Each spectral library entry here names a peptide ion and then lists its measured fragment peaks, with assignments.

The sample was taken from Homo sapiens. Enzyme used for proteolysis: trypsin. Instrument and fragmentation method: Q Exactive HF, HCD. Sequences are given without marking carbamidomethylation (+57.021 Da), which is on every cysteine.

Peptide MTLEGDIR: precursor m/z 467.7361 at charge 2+
120.0807 | 243; 129.1022 | 254; 136.0756 | 215; 147.1127 | 158; 160.0790 | 441; 167.0814 | 366; 175.1189 | 700 [y1]; 187.1441 | 202
195.0765 | 999; 199.1805 | 156; 201.1233 | 298; 205.0608 | 397; 205.1005 | 277 [a2]; 212.1031 | 185; 215.0849 | 167 [b2-H2O]; 222.0874 | 242
223.0713 | 230; 229.1184 | 170; 240.0979 | 433; 240.1341 | 205; 263.0214 | 207; 281.0333 | 348; 288.2030 | 736 [y2]; 360.2137 | 198
364.7298 | 608; 369.2245 | 546; 421.1448 | 213; 457.7618 | 365; 459.2678 | 230; 460.2483 | 142 [y4]; 513.2768 | 157; 522.2832 | 444
565.3462 | 294; 571.8172 | 917; 589.2936 | 327 [y5]; 598.3417 | 140; 702.3777 | 461 [y6]; 707.3465 | 195; 719.4183 | 186; 803.4244 | 290 [y7]
Estimated confidence: confident